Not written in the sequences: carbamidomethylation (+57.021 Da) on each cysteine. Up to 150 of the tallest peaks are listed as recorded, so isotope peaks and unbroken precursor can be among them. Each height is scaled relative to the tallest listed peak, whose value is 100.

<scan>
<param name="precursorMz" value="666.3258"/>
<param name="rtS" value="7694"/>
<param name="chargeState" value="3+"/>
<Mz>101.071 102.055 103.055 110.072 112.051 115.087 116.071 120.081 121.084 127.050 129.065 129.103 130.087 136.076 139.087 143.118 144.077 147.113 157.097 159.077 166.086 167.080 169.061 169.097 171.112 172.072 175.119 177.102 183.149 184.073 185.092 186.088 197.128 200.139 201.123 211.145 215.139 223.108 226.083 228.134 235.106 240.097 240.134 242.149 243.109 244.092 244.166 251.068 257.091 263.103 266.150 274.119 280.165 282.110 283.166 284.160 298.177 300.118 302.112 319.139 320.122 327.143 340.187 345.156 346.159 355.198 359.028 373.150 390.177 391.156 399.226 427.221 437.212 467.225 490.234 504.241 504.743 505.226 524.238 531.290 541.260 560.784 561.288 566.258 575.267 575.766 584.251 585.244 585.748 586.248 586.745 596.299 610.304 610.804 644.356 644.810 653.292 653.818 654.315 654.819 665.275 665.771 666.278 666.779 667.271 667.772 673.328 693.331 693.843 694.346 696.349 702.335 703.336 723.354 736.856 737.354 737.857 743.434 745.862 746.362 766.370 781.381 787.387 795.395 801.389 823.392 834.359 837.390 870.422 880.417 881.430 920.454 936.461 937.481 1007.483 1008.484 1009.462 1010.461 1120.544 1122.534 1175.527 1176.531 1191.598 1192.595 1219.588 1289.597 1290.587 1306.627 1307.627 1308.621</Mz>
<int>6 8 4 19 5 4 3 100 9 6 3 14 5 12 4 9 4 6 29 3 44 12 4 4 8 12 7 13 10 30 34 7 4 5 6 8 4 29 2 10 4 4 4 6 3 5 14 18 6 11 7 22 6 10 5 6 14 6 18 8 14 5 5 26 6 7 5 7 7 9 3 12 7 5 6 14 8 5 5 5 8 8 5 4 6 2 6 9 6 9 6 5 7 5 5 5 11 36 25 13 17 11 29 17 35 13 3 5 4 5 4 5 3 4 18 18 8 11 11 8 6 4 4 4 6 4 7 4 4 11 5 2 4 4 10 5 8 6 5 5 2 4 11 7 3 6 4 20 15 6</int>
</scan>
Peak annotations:
y1 +F	166.086
y2 +G	223.108
b2 +SP	185.092
b3 +L	298.177
b4 +E	427.221
b5 +N	541.260
b8 +LSE	870.422
b9 +H	1007.483
b9 2+	504.241
b10 2+ +L	560.784
b11 +A	1191.598
b11 2+	596.299
b12 +D	1306.627
b12 2+	653.818
b13 2+ +P	702.335
b14 2+ +S	745.862
b15 2+ +V	795.395
y3-H2O	319.139
y3-NH3	320.122
y4-H2O	390.177
y4-NH3	391.156
y5-NH3	490.234
y7-H2O	673.328
b2-H2O	167.080
b3-H2O	280.165
b5-NH3	524.238
b12-NH3	1289.597
b12-H2O 2+	644.810
b13-H2O 2+	693.331
b14-H2O 2+	736.856
a2	157.097
a4	399.226
int. VA-CO	143.118
int. NG-CO	144.077
int. VA	171.112
int. NG	172.072
int. PL-CO	183.149
int. AN	186.088
int. NL-CO	200.139
int. LS	201.123
int. PL	211.145
int. EN-H2O	226.083
int. NL	228.134
int. ANG	243.109
int. EN	244.092
int. PSV-H2O	266.150
int. DPS-H2O	282.110
int. PSV	284.160
int. DPS	300.118
int. PLE	340.187
int. PSVA	355.198
int. HLAD	437.212
int. LSEH	467.225
immonium E	102.055
immonium H	110.072
immonium F	120.081
immonium F iso1	121.084
b9 2+ iso1	504.743
b10 2+ iso1	561.288
b12 2+ iso1	654.315
b12 2+ iso2	654.819
b14-H2O 2+ iso1	737.354
b14-H2O 2+ iso2	737.857
b14 2+ iso1	746.362
b9 iso1	1008.484
b11 iso1	1192.595
b12 iso1	1307.627
b12 iso2	1308.621
What it could be:
1. SPLENLSEHLADPSVANGF	99%
PTMs: none | Calculated monoisotopic mass: 1995.9538 Da | Error: +0.9 ppm | Bond coverage: 14 of 18 | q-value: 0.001 | Organism: Chlorella vulgaris | Precursor neutral mass: 1995.956 Da | Termini: one end was not made by the enzyme

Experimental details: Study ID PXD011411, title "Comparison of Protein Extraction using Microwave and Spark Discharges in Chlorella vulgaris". Source species: Chlorella vulgaris. The study compares protein extraction from the green alga Chlorella vulgaris by classical microwave treatment and by a self-developed spark discharge (plasma), and looks at protein modifications to judge which method is gentler. Proteins were recovered from the supernatant and the pellet, processed either directly after treatment or after 2 h incubation on ice. Recorded for this sample: material: whole cells; treatment: spark discharge; extract: pellet; time: directly processed. Protease used: trypsin. Run on Q Exactive, fragmented with HCD.